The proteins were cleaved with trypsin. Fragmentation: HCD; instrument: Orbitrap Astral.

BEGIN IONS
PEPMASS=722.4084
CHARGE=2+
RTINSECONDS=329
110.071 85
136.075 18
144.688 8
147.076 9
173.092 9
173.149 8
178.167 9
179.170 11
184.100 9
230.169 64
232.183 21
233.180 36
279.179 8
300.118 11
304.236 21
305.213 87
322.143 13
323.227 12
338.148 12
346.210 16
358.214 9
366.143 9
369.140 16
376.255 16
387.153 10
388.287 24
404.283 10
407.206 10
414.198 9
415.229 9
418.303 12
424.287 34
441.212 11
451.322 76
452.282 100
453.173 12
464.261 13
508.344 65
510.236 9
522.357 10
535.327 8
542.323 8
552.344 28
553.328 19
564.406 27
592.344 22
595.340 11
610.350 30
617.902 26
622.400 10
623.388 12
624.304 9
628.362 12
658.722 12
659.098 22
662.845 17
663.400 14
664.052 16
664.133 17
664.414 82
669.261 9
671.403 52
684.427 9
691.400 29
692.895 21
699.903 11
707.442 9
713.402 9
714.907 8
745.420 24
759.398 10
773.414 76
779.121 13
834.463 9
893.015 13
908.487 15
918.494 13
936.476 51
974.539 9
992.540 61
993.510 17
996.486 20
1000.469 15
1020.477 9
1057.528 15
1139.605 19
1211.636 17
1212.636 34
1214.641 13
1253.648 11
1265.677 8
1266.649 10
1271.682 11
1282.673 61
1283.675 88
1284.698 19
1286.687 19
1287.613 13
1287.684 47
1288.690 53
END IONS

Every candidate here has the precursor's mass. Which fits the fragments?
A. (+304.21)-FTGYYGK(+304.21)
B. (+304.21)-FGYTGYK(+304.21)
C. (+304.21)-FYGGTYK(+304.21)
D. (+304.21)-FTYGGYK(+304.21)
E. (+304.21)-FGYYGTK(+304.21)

A

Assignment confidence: very high
Fragment ions: y1 at 451.322, y2 at 508.344, y3 at 671.403, y4 at 834.463, y6 at 992.540, b1 at 452.282, b2 at 553.328, b3 at 610.350, b4 at 773.414, b5 at 936.476, b6 at 993.510, y6-H2O at 974.539, b2-H2O at 535.327, b3-H2O at 592.344, a1 at 424.287, a4 at 745.420, a5 at 908.487, p-H2O^2 at 713.402, imm Y at 136.075, whole tag at 305.213